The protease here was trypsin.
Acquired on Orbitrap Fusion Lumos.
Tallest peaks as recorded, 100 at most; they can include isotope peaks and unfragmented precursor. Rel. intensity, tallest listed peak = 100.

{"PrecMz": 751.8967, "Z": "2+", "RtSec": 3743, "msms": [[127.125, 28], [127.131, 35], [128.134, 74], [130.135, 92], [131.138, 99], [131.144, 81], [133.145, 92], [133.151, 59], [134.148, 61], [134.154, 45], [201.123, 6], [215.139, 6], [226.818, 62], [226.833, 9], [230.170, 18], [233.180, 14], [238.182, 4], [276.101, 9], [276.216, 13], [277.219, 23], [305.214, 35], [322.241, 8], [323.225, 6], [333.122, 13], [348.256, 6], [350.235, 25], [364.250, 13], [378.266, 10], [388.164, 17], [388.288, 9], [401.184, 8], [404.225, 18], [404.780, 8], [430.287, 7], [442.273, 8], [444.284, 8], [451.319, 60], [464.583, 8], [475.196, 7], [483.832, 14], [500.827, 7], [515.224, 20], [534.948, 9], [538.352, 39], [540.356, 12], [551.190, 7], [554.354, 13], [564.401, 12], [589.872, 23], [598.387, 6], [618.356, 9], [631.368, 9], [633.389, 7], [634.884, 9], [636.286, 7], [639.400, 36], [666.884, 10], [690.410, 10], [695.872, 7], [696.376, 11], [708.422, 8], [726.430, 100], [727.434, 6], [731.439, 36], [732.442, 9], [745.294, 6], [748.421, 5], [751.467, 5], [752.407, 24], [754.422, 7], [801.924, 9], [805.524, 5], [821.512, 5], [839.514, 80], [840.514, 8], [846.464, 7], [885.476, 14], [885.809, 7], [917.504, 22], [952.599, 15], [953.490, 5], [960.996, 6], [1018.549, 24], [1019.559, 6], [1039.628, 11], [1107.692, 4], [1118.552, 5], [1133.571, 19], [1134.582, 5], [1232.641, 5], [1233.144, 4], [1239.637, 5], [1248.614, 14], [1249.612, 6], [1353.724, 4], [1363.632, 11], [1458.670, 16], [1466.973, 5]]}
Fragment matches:
451.319 → y1
538.352 → y2
639.400 → y3
726.430 → y4
839.514 → y5
952.599 → y6
1039.628 → y7
276.101 → b3
333.122 → b4
551.190 → b6
708.422 → y4-H2O
821.512 → y5-H2O
305.214 → cleaved tag
127.125 → tag reporter
127.131 → tag reporter
128.134 → tag reporter
130.135 → tag reporter
131.138 → tag reporter
131.144 → tag reporter
133.145 → tag reporter
133.151 → tag reporter
134.148 → tag reporter
134.154 → tag reporter
727.434 → y4 isotope
840.514 → y5 isotope
Sequence: SGMGMSIISTSK[TMTpro] [secure, 99%]
Mods: a TMTpro tag on K12
Molecular formula: C56[13C]7H112N14[15N]2O21S2
Mass error: -1.1 ppm
Matched intensity: 57%
Backbone bonds with an ion: 9 of 11
Species: Bdellovibrio bacteriovorus